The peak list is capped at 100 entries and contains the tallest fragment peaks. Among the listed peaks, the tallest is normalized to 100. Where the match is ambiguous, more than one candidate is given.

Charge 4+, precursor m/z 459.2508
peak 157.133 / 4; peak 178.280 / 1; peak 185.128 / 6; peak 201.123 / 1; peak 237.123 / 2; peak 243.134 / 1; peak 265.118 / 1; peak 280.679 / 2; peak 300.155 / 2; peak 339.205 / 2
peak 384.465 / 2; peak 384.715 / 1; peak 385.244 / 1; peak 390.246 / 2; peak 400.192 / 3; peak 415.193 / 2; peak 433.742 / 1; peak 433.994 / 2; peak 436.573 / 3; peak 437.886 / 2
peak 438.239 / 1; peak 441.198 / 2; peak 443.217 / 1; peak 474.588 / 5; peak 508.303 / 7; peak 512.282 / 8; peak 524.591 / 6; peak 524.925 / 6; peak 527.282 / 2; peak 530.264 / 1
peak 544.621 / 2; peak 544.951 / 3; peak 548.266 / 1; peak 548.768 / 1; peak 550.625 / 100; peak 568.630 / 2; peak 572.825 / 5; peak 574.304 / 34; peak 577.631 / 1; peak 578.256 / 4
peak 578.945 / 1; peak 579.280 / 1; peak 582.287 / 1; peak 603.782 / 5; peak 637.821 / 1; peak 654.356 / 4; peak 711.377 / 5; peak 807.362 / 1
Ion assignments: {"390.246": "y3 +SRK", "280.679": "y5 2+ +AV", "508.303": "y9 2+", "339.205": "y9 3+", "572.825": "y10 2+ +E", "654.356": "y11 2+ +Y", "436.573": "y11 3+", "711.377": "y12 2+ +N", "474.588": "y12 3+", "512.282": "y13 3+ +I", "384.465": "y13 4+", "550.625": "y14 3+ +D", "574.304": "y15 3+ +A", "185.128": "b2 +LA", "300.155": "b3 +D", "527.282": "b5 +IN", "637.821": "b11 2+", "157.133": "a2", "243.134": "int(LE)", "384.715": "y13 4+ M+1"}
Interpretation: LADINYEGRLEAVSRK
Estimated confidence: confident, 99%
Formula: C79H132N24O26
Precursor mass error: -0.2 ppm
Bonds covered: 9 of 15
From protein: Nuclear pore complex protein Nup98-Nup96 (Nup98, Q6PFD9)
Taxon: Mus musculus
Order not shown by the fragments: G8-E11, A12-V13, S14-K16

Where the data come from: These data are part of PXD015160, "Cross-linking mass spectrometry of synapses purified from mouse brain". Biological source: Mus musculus. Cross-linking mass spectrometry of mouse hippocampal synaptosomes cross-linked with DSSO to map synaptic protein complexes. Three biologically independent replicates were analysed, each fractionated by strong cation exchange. The protease here was trypsin. Spectra from LTQ Orbitrap, fragmentation method CID.